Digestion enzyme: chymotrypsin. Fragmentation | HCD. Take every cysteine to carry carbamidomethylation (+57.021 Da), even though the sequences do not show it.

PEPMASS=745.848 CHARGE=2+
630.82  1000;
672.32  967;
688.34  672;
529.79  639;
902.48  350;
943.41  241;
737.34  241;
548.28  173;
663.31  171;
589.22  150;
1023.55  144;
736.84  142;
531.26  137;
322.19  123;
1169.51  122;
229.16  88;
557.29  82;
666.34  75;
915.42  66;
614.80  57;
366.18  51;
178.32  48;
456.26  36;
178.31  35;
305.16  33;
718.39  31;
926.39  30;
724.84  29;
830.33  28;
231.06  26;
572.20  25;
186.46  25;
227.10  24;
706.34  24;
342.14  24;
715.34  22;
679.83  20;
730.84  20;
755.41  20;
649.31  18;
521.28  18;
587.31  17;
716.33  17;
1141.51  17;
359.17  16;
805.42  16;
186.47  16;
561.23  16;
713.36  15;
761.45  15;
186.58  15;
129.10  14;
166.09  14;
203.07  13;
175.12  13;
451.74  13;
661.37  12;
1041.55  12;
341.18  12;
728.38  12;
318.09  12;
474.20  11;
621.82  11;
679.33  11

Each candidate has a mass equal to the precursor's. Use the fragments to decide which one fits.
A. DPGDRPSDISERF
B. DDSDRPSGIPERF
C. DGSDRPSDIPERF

(B)

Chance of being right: 99%
Peak annotations:
166.09 → y1
203.07 → a2
227.10 → internal PE
231.06 → b2
305.16 → y2-NH3
318.09 → b3
322.19 → y2
359.17 → internal SDR
451.74 → y8++
474.20 → internal DSDR
521.28 → y9-NH3++
529.79 → y9++
531.26 → y4-NH3
548.28 → y4
561.23 → a5
572.20 → b5-NH3
587.31 → y10++
589.22 → b5
621.82 → y11-H2O++
630.82 → y11++
661.37 → y5
663.31 → b12++
679.33 → y12-H2O++
679.83 → y12-NH3++
688.34 → y12++
718.39 → y6
736.84 → p-H2O++
737.34 → p-NH3++
805.42 → y7
830.33 → b8
902.48 → y8
915.42 → a9
926.39 → b9-NH3
943.41 → b9
1041.55 → y9-NH3
1141.51 → a11
1169.51 → b11